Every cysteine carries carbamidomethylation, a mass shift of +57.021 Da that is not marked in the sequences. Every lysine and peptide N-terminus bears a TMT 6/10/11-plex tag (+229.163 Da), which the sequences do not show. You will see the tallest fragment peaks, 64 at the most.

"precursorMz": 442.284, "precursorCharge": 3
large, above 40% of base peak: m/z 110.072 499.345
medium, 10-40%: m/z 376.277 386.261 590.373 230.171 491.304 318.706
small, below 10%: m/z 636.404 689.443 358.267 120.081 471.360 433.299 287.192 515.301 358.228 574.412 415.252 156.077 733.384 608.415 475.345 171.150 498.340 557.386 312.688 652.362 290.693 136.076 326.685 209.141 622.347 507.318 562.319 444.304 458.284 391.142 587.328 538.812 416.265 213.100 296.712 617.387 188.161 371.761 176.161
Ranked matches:
1) GVIHVVDK (confidence 99%)
Modified residues: only the fixed ones
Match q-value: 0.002
Cleavage: one end was not made by the enzyme
Order not shown by the fragments: none
Explained peaks:
* 110.072 = immonium H
* 499.345 = b3
* 376.277 = y1
* 386.261 = b2
* 590.373 = y3
* 230.171 = whole tag
* 491.304 = y2
* 318.706 = b4^2+
* 636.404 = b4
* 689.443 = y4
* 358.267 = a2
* 287.192 = b1

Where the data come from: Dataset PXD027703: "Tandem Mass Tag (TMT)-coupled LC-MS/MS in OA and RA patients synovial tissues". Taxon: Homo sapiens. Synovial tissue lysed in SDT buffer (SDS, Tris, DTT), trypsin digestion, TMT labelling, high pH reversed-phase fractionation into fractions, LC-MS/MS on Q Exactive. The sample: run type: fraction series; material: synovial tissue; mixed groups: rheumatoid arthritis pools and osteoarthritis pools; extract: high pH reversed-phase peptide fraction. Digestion protease: trypsin. Measured on Q Exactive (HCD).